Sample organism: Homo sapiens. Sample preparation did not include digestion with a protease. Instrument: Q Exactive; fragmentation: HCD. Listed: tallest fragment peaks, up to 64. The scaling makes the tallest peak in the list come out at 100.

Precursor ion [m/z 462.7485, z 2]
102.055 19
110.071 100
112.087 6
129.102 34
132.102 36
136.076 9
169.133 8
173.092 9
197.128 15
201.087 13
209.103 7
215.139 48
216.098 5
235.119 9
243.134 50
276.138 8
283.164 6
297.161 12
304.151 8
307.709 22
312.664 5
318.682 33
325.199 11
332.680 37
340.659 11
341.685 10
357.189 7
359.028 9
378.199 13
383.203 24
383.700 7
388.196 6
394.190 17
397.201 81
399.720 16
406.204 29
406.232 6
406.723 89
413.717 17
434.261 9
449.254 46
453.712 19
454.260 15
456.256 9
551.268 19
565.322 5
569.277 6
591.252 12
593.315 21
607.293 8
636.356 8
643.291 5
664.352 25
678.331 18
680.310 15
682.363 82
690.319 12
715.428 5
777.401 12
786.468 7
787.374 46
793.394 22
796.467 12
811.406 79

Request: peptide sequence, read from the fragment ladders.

At charge 2+, a precursor m/z of 462.7485 gives a neutral mass of 923.482 Da.

Start at 19.018 (water plus a proton) and follow the y series from the C-terminus:
y1 132.102: +113.084 = L/I
y 682.363: +550.261 = a gap that this step does not resolve
y 811.406: +129.043 = E
MH+ - last y ion: 113.08 = L/I

b fragments, read from the N-terminus, starting with one proton (1.007):
b2 243.134: +242.127 = possibly E + L/I, or K + N (order not shown)
b4 456.256: +213.122 = possibly G + R, or N + V (order not shown)
b5 593.315: +137.059 = H
b6 664.352: +71.037 = A
b7 793.394: +129.042 = E
Last b ion to MH+ minus water: 113.09 = L/I

Partial sequence: LE{213.122}HAEL. Leu and Ile weigh the same, so both are written L.

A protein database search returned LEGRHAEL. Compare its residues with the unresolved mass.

213.122: GR, 213.123 by calculation
Its calculated mass is 923.482 Da, and the precursor gives 923.482.

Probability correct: 0.99
Peak annotations: 110.071 [Imm-H], 682.363 [y6], 397.201 [b7++], 811.406 [y7], 243.134 [b2], 215.139 [a2], 332.680 [b6++], 132.102 [y1], 406.204 [y7++], 664.352 [b6], 793.394 [b7], 593.315 [b5], 102.055 [Imm-E], 201.087 [int. AE], 297.161 [b5++], 341.685 [y6++], 456.256 [b4], 173.092 [int. AE-CO], 636.356 [a6], 209.103 [int. HA], 112.087 [Imm-R-NH3], 388.196 [b7-H2O++], 565.322 [a5]